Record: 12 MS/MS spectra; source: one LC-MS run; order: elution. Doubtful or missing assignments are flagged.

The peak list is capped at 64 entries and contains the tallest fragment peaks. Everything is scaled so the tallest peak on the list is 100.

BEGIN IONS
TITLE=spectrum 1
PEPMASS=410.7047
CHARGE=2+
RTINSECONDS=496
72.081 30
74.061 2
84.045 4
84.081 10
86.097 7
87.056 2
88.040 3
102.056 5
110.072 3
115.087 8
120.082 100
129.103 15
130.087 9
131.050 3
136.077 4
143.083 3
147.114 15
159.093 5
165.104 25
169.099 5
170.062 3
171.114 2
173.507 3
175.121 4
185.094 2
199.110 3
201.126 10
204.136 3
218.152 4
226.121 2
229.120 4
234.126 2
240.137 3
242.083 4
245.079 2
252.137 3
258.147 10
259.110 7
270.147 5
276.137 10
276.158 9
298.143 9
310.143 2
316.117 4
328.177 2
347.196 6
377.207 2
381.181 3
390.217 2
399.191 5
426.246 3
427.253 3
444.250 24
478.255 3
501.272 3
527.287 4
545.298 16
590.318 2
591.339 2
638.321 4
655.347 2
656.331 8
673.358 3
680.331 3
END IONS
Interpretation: VENSWGK at M+1 - very low
Peaks accounted for: 147.114 is y1, 204.136 is y2, 390.217 is y3, 229.120 is b2, 129.103 is y1-H2O, 130.087 is y1-NH3, 201.126 is a2, 72.081 is imm V, 84.045 is imm E-H2O, 84.081 is imm K-NH3, 87.056 is imm N, 102.056 is imm E, 159.093 is imm W

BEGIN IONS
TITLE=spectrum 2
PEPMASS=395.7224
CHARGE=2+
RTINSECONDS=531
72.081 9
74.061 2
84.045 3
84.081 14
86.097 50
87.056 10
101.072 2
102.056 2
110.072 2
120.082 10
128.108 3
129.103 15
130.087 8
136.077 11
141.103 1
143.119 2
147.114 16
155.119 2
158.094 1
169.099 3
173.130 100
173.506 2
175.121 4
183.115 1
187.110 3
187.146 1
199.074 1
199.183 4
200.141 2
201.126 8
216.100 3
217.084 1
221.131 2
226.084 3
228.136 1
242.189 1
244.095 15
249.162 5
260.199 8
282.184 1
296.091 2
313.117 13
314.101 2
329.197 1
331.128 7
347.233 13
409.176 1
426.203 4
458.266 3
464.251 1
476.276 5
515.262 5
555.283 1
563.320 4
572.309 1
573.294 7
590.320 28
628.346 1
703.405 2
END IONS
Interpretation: SLNESLK - very high
Modifications: none; Matched intensity: 80%; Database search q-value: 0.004
Peaks accounted for: 147.114 is y1, 260.199 is y2, 347.233 is y3, 476.276 is y4, 590.320 is y5, 703.405 is y6, 201.126 is b2, 129.103 is y1-H2O, 130.087 is y1-NH3, 242.189 is y2-H2O, 458.266 is y4-H2O, 572.309 is y5-H2O, 573.294 is y5-NH3, 183.115 is b2-H2O, 426.203 is b4-H2O, 173.130 is a2, 199.074 is int ES-H2O, 200.141 is int LN-CO, 216.100 is int NE-CO, 217.084 is int ES, 226.084 is int NE-H2O, 228.136 is int LN, 244.095 is int NE, 313.117 is int NES-H2O, 331.128 is int NES, 84.045 is imm E-H2O, 84.081 is imm K-NH3, 86.097 is imm L/I, 87.056 is imm N, 102.056 is imm E

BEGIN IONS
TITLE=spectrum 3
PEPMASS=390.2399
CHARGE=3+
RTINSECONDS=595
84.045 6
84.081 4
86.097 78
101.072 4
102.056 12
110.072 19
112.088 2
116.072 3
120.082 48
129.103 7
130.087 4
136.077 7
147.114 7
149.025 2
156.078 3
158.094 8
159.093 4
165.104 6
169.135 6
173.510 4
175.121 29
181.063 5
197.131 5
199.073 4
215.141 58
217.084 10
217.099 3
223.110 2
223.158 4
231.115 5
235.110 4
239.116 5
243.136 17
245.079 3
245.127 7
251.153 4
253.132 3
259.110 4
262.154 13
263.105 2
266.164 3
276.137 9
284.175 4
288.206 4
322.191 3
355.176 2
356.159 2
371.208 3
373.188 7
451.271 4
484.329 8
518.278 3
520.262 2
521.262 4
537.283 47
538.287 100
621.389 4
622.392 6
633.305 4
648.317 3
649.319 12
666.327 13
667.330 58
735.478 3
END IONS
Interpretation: no peptide assigned

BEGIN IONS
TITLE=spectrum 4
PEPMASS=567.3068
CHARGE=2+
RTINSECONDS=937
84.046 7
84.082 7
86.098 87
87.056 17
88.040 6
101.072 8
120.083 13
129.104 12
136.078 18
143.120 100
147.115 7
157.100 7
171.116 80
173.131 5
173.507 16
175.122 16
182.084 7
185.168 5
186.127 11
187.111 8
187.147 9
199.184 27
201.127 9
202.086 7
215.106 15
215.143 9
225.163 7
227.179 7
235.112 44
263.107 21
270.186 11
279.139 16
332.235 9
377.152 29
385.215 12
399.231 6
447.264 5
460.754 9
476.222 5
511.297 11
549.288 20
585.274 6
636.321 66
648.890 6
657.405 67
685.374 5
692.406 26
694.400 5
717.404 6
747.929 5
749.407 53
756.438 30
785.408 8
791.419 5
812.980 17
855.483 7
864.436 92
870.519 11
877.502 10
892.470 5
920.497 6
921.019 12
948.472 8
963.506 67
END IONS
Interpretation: AVVDLSNRPY - very high
Modifications: none; Matched intensity: 56%; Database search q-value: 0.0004
Peaks accounted for: 182.084 is y1, 279.139 is y2, 549.288 is y4, 636.321 is y5, 749.407 is y6, 864.436 is y7, 963.506 is y8, 171.116 is b2, 270.186 is b3, 385.215 is b4, 855.483 is b8, 143.120 is a2, 173.131 is int LS-CO, 187.111 is int VD-CO, 201.127 is int LS, 202.086 is int SN, 215.106 is int VD, 86.098 is imm L/I, 87.056 is imm N, 88.040 is imm D, 136.078 is imm Y

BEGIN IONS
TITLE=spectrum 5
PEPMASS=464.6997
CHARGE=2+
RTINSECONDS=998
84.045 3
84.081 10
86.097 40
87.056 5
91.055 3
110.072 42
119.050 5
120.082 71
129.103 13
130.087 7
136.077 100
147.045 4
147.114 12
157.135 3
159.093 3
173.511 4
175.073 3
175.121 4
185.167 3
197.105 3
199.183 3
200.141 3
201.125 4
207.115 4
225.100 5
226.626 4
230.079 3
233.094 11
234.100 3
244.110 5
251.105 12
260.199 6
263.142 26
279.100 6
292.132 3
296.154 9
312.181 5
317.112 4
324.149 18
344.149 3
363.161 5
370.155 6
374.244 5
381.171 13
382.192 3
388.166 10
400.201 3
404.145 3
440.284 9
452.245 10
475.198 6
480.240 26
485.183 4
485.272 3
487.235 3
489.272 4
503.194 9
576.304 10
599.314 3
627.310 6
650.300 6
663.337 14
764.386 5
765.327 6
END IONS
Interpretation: YDYSHPF - high
Modifications: none; Matched intensity: 48%; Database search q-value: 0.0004
Peaks accounted for: 263.142 is y2, 400.201 is y3, 487.235 is y4, 650.300 is y5, 765.327 is y6, 279.100 is b2, 382.192 is y3-H2O, 251.105 is a2, 197.105 is int SH-CO, 225.100 is int SH, 370.155 is int YSH-H2O, 388.166 is int YSH, 503.194 is int DYSH, 110.072 is imm H, 120.082 is imm F, 136.077 is imm Y

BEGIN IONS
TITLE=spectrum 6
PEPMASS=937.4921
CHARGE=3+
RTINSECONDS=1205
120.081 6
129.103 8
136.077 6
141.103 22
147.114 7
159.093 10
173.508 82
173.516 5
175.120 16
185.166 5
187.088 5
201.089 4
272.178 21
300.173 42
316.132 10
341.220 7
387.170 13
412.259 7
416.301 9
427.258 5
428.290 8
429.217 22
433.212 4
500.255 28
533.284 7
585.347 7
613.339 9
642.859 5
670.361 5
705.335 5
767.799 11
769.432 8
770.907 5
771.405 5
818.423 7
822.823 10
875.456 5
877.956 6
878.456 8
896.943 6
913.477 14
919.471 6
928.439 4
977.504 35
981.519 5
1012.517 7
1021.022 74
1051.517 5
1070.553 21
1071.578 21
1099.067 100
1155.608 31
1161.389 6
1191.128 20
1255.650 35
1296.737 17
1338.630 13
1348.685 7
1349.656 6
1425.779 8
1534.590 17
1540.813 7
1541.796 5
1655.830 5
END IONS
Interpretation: LWEALGVSGAAVDDEPKPVTNEDIKR at M+1 - very high
Modifications: none; Matched intensity: 69%; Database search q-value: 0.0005
Peaks accounted for: 175.120 is y1, 416.301 is y3, 875.456 is y7, 1071.578 is y9, 1296.737 is y11, 1425.779 is y12, 1540.813 is y13, 770.907 is y13 2+, 1655.830 is y14, 877.956 is y15 2+, 977.504 is y18 2+, 1021.022 is y19 2+, 1070.553 is y20 2+, 1099.067 is y21 2+, 1155.608 is y22 2+, 1191.128 is y23 2+, 1255.650 is y24 2+, 1348.685 is y25 2+, 300.173 is b2, 429.217 is b3, 500.255 is b4, 613.339 is b5, 670.361 is b6, 769.432 is b7, 913.477 is b9, 1012.517 is y19-NH3 2+, 272.178 is a2, 585.347 is a5, 201.089 is int EA, 316.132 is int WE, 341.220 is int ALGV, 387.170 is int WEA, 159.093 is imm W, 771.405 is y13 2+ M+1, 878.456 is y15 2+ M+1

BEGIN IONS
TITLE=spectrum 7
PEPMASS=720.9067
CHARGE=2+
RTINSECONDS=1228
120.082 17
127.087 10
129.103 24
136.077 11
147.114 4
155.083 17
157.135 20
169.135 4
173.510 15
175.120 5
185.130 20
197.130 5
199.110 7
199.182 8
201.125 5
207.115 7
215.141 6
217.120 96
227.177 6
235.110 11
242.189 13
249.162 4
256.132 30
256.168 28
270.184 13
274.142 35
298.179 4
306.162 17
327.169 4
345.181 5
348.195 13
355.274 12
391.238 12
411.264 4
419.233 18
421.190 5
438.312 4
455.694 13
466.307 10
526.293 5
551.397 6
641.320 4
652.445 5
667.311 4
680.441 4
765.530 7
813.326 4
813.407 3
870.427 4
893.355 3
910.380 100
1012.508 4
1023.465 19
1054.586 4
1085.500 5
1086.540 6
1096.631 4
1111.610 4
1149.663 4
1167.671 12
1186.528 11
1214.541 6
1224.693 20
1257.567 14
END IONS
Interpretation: IALLDIQDITQPT - low
Peaks accounted for: 217.120 is y2, 345.181 is y3, 185.130 is b2, 1096.631 is b10, 1224.693 is b11, 199.110 is y2-H2O, 327.169 is y3-H2O, 1012.508 is y9-H2O, 157.135 is a2

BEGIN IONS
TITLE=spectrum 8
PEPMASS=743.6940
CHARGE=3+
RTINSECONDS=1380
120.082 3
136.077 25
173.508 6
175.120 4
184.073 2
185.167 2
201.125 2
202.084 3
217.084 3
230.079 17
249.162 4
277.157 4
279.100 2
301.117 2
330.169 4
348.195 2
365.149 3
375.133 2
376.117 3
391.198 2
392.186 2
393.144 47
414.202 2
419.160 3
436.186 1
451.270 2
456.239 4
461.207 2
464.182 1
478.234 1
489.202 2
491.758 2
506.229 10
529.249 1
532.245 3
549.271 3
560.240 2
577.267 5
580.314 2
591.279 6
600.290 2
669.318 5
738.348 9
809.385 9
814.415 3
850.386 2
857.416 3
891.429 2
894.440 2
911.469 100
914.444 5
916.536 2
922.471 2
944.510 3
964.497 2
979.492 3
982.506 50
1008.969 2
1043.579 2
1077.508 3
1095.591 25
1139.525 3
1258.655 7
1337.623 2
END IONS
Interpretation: LSSSSC[+57.0215]VGLPTC[+57.0215]GLAFAESER at M+1 - high
Modifications: carbamidomethylation on C6 and carbamidomethylation on C12; Matched intensity: 12%; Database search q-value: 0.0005
Peaks accounted for: 175.120 is y1, 391.198 is y3, 591.279 is y5, 738.348 is y6, 809.385 is y7, 922.471 is y8, 979.492 is y9, 1139.525 is y10, 1337.623 is y12, 669.318 is y12 2+, 201.125 is b2, 891.429 is b9, 120.082 is imm F

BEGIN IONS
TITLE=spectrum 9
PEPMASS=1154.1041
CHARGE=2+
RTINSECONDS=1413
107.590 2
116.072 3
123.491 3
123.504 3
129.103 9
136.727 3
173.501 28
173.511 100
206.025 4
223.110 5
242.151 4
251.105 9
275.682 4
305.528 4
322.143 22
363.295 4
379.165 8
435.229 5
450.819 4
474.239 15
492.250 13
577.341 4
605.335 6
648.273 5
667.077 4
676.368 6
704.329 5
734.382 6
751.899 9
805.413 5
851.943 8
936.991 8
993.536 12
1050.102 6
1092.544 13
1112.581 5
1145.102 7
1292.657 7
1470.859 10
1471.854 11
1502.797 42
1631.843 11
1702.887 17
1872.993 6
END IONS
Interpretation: SYAIGIAEPLSLHVDTYGTATK - high
Modifications: none; Matched intensity: 52%; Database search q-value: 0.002
Peaks accounted for: 1092.544 is y10, 1292.657 is y12, 1502.797 is y14, 751.899 is y14 2+, 1631.843 is y15, 1702.887 is y16, 851.943 is y16 2+, 1872.993 is y18, 936.991 is y18 2+, 993.536 is y19 2+, 251.105 is b2, 322.143 is b3, 435.229 is b4, 492.250 is b5, 605.335 is b6, 676.368 is b7, 805.413 is b8, 129.103 is y1-H2O, 474.239 is b5-H2O, 223.110 is a2, 577.341 is a6, 1145.102 is prec-H2O 2+, 242.151 is int AIG

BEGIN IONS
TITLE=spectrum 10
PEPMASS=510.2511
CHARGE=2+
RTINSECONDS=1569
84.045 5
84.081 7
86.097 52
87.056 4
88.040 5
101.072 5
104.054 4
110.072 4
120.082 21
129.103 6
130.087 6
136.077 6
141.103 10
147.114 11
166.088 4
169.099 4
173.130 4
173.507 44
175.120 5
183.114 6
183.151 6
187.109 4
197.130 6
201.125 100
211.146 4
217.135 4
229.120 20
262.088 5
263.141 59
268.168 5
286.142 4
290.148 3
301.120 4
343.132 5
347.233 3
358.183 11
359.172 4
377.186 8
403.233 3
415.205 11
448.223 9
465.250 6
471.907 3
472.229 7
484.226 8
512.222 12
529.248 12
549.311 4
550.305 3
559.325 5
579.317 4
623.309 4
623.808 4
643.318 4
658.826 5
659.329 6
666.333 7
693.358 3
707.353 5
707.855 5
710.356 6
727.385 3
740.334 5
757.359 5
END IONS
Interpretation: DLGPLM[+15.9949]NPF - high
Modifications: oxidation on M6; Matched intensity: 58%; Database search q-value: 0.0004
Peaks accounted for: 166.088 is y1, 263.141 is y2, 377.186 is y3, 229.120 is b2, 286.142 is b3, 643.318 is b6, 757.359 is b7, 359.172 is y3-H2O, 727.385 is y7-CH4SO, 579.317 is b6-CH4SO, 693.358 is b7-CH4SO, 740.334 is b7-NH3, 88.040 is a1, 201.125 is a2, 183.151 is int PL-CO, 211.146 is int PL, 262.088 is int M[+15.9949]N, 268.168 is int LGP, 358.183 is int PLM[+15.9949], 415.205 is int GPLM[+15.9949], 472.229 is int PLM[+15.9949]N, 86.097 is imm L/I, 87.056 is imm N, 104.054 is imm M, 120.082 is imm F

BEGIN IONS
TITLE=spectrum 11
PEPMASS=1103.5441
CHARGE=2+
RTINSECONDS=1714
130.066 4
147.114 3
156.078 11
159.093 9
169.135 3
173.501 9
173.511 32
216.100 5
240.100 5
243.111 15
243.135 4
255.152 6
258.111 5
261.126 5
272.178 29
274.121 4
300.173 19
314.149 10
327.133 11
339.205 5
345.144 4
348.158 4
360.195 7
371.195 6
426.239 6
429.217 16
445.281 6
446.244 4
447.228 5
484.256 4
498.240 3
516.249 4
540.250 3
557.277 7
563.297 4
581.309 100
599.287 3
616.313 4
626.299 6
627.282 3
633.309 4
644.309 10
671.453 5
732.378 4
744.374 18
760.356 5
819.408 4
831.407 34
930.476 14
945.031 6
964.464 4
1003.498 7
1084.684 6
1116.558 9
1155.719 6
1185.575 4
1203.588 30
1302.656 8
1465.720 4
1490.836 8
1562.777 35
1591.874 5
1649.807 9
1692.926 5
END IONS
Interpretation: WLEQSPYVSWVSYPGLASH - very high
Modifications: none; Matched intensity: 79%; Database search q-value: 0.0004
Peaks accounted for: 156.078 is y1, 243.111 is y2, 314.149 is y3, 484.256 is y5, 581.309 is y6, 744.374 is y7, 831.407 is y8, 930.476 is y9, 1116.558 is y10, 1203.588 is y11, 1302.656 is y12, 1465.720 is y13, 1562.777 is y14, 1649.807 is y15, 300.173 is b2, 429.217 is b3, 557.277 is b4, 644.309 is b5, 1003.498 is b8, 563.297 is y6-H2O, 1185.575 is y11-H2O, 540.250 is b4-NH3, 626.299 is b5-H2O, 627.282 is b5-NH3, 272.178 is a2, 616.313 is a5, 216.100 is int QS, 240.100 is int EQ-H2O, 243.135 is int LE, 258.111 is int EQ, 261.126 is int PY, 274.121 is int SW, 327.133 is int EQS-H2O, 339.205 is int PGLA, 345.144 is int EQS, 348.158 is int SPY, 360.195 is int PYV, 371.195 is int LEQ, 426.239 is int PGLAS, 447.228 is int SPYV, 633.309 is int PYVSW, 732.378 is int PYVSWV, 159.093 is imm W

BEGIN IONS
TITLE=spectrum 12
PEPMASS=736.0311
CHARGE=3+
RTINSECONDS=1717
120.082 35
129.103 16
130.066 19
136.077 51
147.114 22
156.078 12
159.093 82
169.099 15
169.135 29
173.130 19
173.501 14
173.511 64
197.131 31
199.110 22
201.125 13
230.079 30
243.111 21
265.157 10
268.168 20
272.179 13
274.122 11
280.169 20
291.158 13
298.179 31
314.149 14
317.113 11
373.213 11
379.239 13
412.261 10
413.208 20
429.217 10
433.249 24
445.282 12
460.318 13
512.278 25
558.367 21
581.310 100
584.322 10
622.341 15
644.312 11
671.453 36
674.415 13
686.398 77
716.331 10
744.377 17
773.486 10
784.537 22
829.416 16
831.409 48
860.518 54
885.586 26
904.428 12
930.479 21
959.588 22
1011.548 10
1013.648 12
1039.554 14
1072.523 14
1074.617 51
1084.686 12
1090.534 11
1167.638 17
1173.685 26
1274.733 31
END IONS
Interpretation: WLEQSPYVSWVSYPGLASH - very high
Modifications: none; Matched intensity: 31%; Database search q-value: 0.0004
Peaks accounted for: 156.078 is y1, 243.111 is y2, 314.149 is y3, 581.310 is y6, 291.158 is y6 2+, 744.377 is y7, 831.409 is y8, 930.479 is y9, 429.217 is b3, 644.312 is b5, 904.428 is b7, 1090.534 is b9, 1072.523 is b9-H2O, 272.179 is a2, 268.168 is int PGL, 136.077 is imm Y, 159.093 is imm W

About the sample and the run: The sample is from Saccharomyces cerevisiae. The sample: method: nano C18 LC, Orbitrap Fusion DDA, label-free. Protein cleavage by trypsin. Fragmentation by HCD.